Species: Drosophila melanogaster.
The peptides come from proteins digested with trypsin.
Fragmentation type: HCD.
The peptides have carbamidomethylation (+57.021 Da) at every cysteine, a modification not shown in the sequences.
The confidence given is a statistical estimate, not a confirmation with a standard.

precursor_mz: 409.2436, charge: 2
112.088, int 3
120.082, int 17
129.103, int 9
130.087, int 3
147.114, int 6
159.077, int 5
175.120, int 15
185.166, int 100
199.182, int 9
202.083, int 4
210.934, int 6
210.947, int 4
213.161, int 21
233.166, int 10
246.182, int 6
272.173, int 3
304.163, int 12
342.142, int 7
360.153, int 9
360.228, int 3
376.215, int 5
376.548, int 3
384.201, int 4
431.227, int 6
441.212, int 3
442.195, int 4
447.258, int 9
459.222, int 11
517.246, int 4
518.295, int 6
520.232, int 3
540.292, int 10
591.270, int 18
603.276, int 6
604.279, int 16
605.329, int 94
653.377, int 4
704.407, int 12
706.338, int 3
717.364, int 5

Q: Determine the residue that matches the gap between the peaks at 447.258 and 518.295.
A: Subtraction gives 71.037, which matches the residue mass of alanine (A) (71.037).

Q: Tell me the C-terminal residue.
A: Lysine [K].

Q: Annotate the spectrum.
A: 147.114 is y1+ | 246.182 is y2+ | 360.228 is y3+ | 447.258 is y4+ | 518.295 is y5+ | 605.329 is y6+ | 213.161 is b2+ | 129.103 is y1-H2O+ | 130.087 is y1-NH3+ | 185.166 is a2+ | 159.077 is SA internal | 202.083 is SN internal | 360.153 is SASN internal

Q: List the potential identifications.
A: LVSASNVK
Reliability: very high
Runners-up: none close

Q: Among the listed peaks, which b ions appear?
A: b2.

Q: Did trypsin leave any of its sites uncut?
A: Missed cleavages: none.